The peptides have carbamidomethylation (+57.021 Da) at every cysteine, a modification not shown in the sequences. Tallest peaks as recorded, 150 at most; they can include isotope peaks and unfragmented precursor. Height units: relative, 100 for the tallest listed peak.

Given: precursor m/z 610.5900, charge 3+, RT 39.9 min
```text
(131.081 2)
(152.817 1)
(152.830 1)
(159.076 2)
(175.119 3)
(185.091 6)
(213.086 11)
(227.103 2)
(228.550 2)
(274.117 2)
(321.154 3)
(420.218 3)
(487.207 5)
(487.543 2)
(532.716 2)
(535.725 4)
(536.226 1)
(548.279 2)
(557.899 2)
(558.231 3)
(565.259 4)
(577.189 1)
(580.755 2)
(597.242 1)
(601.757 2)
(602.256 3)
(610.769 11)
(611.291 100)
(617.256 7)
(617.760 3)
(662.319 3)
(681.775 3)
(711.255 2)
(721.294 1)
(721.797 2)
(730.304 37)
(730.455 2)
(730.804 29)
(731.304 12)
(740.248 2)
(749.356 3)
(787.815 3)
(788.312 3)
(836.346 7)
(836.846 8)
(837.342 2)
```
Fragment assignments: y1 = 175.119 | y4 = 420.218 | y5 = 548.279 | y6 = 662.319 | y7 = 749.356 | y9++ = 487.207 | y10++ = 535.725 | y11++ = 617.256 | y12++ = 681.775 | y13++ = 730.304 | y14++ = 787.815 | y15++ = 836.346 | y15+++ = 557.899 | b2 = 159.076 | b6 = 597.242 | y13-H2O++ = 721.294 | y13-NH3++ = 721.797 | a2 = 131.081 | int(PS) = 185.091 | int(PD) = 213.086 | int(PE) = 227.103 | int(PEYPSD(na)) = 711.255 | y10++ isotope = 536.226 | y15+++ isotope = 558.231 | y11++ isotope = 617.760 | y13++ isotope = 730.804 | y13++ 2nd isotope = 731.304 | y14++ isotope = 788.312 | y15++ isotope = 836.846 | y15++ 2nd isotope = 837.342
Best match: GTPDPEYPSDSNQSGTR with a sodium ion in place of a proton (+21.982 Da) (unlocalised)
Est. probability: 90%
Precursor neutral mass: 1828.748 Da

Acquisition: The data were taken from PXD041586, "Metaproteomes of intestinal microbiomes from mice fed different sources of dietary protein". Sample conditions: strain: C57BL/6J; material: feces; treatment: 20% casein protein diet. The protease here was trypsin. Spectra were acquired by HCD fragmentation; the instrument was Q Exactive HF.